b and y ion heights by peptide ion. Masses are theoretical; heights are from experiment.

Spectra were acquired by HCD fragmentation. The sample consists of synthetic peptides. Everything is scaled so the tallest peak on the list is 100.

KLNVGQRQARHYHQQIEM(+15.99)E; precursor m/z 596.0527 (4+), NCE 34
148.060	42	y1
242.186	4	b2
295.096	37	y2
424.138	3	y3
530.290	15	b13+++
572.977	52	b14+++
615.663	100	b15+++
644.871	1	b11++
653.357	20	b16+++
696.372	31	b17+++
726.403	3	b12++
745.383	5	b18+++
794.932	17	b13++
858.961	18	b14++
922.991	7	b15++

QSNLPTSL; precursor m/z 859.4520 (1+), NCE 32
216.098	40	b2
219.134	8	y2
320.182	7	y3
330.141	59	b3
417.234	100	y4
443.225	28	b4
530.318	11	y5
540.278	2	b5
728.357	3	b7

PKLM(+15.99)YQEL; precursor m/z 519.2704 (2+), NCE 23
132.102	40	y1
226.155	15	b2
261.145	18	y2
325.173	3	b5++
339.239	6	b3
389.203	17	y3
453.723	100	b7++
486.274	23	b4
552.266	14	y4
649.338	13	b5
699.302	3	y5
777.396	61	b6
812.386	8	y6
906.439	54	b7
940.481	6	y7